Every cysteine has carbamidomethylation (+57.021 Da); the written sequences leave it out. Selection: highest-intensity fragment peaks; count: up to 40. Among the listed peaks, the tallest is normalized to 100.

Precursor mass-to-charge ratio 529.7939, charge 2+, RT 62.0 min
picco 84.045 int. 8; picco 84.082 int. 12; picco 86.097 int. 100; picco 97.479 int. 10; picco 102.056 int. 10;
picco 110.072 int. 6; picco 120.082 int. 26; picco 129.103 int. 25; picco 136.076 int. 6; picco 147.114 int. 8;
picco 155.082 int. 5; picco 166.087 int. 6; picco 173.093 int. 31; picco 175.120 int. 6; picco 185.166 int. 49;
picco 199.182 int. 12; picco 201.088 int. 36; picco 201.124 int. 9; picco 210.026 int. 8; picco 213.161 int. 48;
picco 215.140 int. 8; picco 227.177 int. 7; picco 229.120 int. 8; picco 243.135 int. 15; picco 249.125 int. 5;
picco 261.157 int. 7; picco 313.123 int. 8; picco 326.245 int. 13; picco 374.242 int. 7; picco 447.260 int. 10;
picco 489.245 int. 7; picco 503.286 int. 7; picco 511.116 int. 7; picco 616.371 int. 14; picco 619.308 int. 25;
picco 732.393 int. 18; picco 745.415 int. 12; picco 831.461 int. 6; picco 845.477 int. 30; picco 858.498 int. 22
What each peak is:
mz,ion
147.11,y1
261.16,y2
374.24,y3
503.29,y4
616.37,y5
745.42,y6
858.50,y7
201.09,b2
129.10,y1-18
173.09,a2
84.05,immonium E-18
84.08,immonium K-17
86.10,immonium L/I
102.06,immonium E
Peptide: AELELEINK
Assignment confidence: high, 99%
Mods: none
Molecular formula: C46H79N11O17
Theoretical neutral mass: 1057.5655 Da
Precursor error: +7.3 ppm
Matched intensity: 46%
Bond coverage: 7 of 8
Neutral mass: 1057.573 Da

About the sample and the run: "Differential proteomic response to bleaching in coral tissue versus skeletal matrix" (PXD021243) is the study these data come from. The sample: organism: Montipora capitata; material: skeletal matrix; treatment: non-bleached. The proteins were cleaved with trypsin. Fragmentation by HCD; spectra measured on Q Exactive.